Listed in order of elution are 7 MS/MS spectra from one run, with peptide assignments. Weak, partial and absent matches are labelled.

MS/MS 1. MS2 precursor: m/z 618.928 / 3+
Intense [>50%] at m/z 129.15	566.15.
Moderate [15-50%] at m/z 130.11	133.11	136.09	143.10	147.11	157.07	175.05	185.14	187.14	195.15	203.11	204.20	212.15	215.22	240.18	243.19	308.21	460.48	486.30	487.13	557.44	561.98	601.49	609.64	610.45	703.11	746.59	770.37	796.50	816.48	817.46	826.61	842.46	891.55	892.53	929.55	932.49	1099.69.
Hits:
- SDC(+57.02)SGEASKYYEC(+57.02)AVK as its M+1 isotope	90%
Modifications: carbamidomethylation on C3 and carbamidomethylation on C13
Bonds covered: 6 of 15
Annotated peaks:
  129.15 y_1-H2O
  147.11 y_1
  175.05 a_2
  826.61 y_14 2+
  746.59 y_13 2+
  136.09 Imm-Y
  703.11 y_12 2+
  185.14 b_2-H2O
  932.49 y_7
  203.11 b_2
  609.64 y_10 2+

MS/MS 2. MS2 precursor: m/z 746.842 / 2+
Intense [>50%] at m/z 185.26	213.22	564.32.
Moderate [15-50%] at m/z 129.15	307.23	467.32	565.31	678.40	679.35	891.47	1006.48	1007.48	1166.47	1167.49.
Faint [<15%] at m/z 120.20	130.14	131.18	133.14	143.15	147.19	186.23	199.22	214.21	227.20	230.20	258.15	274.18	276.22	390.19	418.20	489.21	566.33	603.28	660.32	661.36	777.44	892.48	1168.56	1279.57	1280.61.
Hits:
- VLLC(+57.02)DNVNPC(+57.02)C(+57.02)K as its M+1 isotope	99%
Modifications: carbamidomethylation on C4, carbamidomethylation on C10 and carbamidomethylation on C11
Bonds covered: 10 of 11
Annotated peaks:
  564.32 y_4
  213.22 b_2
  185.26 a_2
  678.40 y_5
  565.31 y_4 isotope
  1166.47 y_9
  1006.48 y_8
  129.15 y_1-H2O
  307.23 y_2
  1167.49 y_9 isotope
  679.35 y_5 isotope
  891.47 y_7
  1007.48 y_8 isotope
  467.32 y_3
  1279.57 y_10
  147.19 y_1
  777.44 y_6
  661.36 y_5-NH3
  1280.61 y_10 isotope
  660.32 y_5-H2O
  892.48 y_7 isotope

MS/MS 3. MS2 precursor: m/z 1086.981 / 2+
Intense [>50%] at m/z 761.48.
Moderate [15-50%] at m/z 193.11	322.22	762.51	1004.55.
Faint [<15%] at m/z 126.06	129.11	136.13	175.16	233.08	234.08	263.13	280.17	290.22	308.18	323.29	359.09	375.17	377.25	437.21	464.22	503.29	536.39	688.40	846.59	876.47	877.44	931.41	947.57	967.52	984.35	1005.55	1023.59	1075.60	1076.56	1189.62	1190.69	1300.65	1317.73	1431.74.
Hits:
- (+57.02)-YSSSPYNQNAGADPQVDFR	65%
Annotated peaks:
  761.48 y_6
  322.22 y_2
  762.51 y_6 isotope
  193.11 a_1
  1004.55 y_9
  1075.60 y_10
  1189.62 y_11
  876.47 y_7
  437.21 y_3
  464.22 b_4-H2O
  175.16 y_1
  308.18 b_2
  1005.55 y_9 isotope
  377.25 b_3-H2O
  290.22 b_2-H2O
  1317.73 y_12
  1190.69 y_11 isotope
  984.35 b_8
  877.44 y_7 isotope
  280.17 a_2
  1431.74 y_13
  947.57 y_8
  1076.56 y_10 isotope
  846.59 y_15 2+
  536.39 y_4
  1300.65 y_12-NH3
  967.52 b_8-NH3
  136.13 Imm-Y

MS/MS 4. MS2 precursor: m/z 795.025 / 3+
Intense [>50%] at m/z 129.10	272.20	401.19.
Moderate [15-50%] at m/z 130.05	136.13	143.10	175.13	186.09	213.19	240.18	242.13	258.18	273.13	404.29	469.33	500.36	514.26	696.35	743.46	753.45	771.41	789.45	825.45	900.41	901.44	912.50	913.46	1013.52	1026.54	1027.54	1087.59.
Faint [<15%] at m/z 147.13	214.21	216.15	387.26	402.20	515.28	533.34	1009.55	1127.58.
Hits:
- C(+39.99)EQIKEELENTNSEYEKEK	75%
Annotated peaks:
  401.19 b_3
  129.10 y_1-H2O
  900.41 b_7
  912.50 y_7
  696.35 y_5
  1026.54 y_8
  136.13 Imm-Y
  901.44 b_7 isotope
  514.26 b_4
  771.41 b_6
  1013.52 b_8
  404.29 y_3
  913.46 y_7 isotope
  1027.54 y_8 isotope
  789.45 p-H2O 3+
  825.45 y_6
  753.45 b_6-H2O
  1127.58 y_9
  533.34 y_4
  1009.55 y_8-NH3
  402.20 b_3 isotope
  387.26 y_3-NH3
  147.13 y_1

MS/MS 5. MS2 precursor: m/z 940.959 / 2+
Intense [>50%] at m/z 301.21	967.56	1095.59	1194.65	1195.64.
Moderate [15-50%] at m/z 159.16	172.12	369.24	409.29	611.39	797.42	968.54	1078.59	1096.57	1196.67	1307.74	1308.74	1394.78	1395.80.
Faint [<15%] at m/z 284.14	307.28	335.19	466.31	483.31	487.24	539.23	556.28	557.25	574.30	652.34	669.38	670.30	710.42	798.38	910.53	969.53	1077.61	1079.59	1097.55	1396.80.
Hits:
- NGEWSIVQGLSVSDFSR	99%
Modifications: none
Bonds covered: 12 of 16
Specificity: one end was not made by the enzyme
Annotated peaks:
  1194.65 y_11
  967.56 y_9
  1095.59 y_10
  1195.64 y_11 isotope
  301.21 b_3
  968.54 y_9 isotope
  1096.57 y_10 isotope
  797.42 y_7
  1394.78 y_13
  409.29 y_3
  172.12 b_2
  1078.59 y_10-NH3
  1307.74 y_12
  1395.80 y_13 isotope
  159.16 Imm-W
  611.39 y_5
  1308.74 y_12 isotope
  910.53 y_8
  574.30 b_5
  798.38 y_7 isotope
  487.24 b_4
  556.28 b_5-H2O
  1079.59 y_10-NH3 isotope
  669.38 b_6-H2O
  710.42 y_6
  1077.61 y_10-H2O
  284.14 b_3-NH3

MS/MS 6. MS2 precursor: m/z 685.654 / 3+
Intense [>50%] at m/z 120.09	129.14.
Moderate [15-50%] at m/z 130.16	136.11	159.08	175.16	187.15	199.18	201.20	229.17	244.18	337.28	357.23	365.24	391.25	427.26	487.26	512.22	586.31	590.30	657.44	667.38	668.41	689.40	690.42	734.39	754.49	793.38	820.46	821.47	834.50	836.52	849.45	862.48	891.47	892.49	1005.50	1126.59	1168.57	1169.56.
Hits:
- EPGVFQDIYNAMVYHDR as its M+1 isotope	99%
Modifications: none
Bonds covered: 9 of 16
Annotated peaks:
  120.09 Imm-F
  136.11 Imm-Y
  590.30 y_4
  820.46 y_6
  689.40 y_5
  1168.57 y_9
  365.24 b_4-H2O
  1005.50 y_8
  175.16 y_1
  891.47 y_7
  427.26 y_3
  1169.56 y_9 isotope
  512.22 b_5-H2O
  836.52 y_13 2+
  199.18 a_2
  821.47 y_6 isotope
  690.42 y_5 isotope

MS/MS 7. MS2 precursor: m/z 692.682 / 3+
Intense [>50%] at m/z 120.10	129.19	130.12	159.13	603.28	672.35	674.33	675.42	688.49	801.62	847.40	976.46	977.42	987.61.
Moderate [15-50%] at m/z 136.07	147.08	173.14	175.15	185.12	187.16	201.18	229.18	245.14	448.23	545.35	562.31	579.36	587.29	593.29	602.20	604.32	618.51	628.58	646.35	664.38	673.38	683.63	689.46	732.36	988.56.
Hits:
- DRTTEEDELDALTDLLVK	99%
Modifications: none
Bonds covered: 10 of 17
Specificity: one end was not made by the enzyme
Annotated peaks:
  976.46 b_8
  688.49 y_6
  129.19 y_1-H2O
  987.61 y_9
  977.42 b_8 isotope
  847.40 b_7
  801.62 y_7
  603.28 b_5
  587.29 y_5
  988.56 y_9 isotope
  187.16 b_3 2+
  732.36 b_6
  147.08 y_1
  545.35 b_9 2+

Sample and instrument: The sample originates from Exaiptasia diaphana. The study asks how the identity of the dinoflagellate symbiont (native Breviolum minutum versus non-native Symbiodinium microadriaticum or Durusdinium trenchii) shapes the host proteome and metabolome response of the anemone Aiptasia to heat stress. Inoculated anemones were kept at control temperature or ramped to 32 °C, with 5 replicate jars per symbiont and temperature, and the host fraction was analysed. Recorded for this sample: material: host tissue fraction (symbionts removed). The peptides result from digestion with trypsin. Note that the data were acquired on Orbitrap Fusion Lumos with HCD fragmentation. Fragment masses are of low resolution, good to about 0.5 m/z.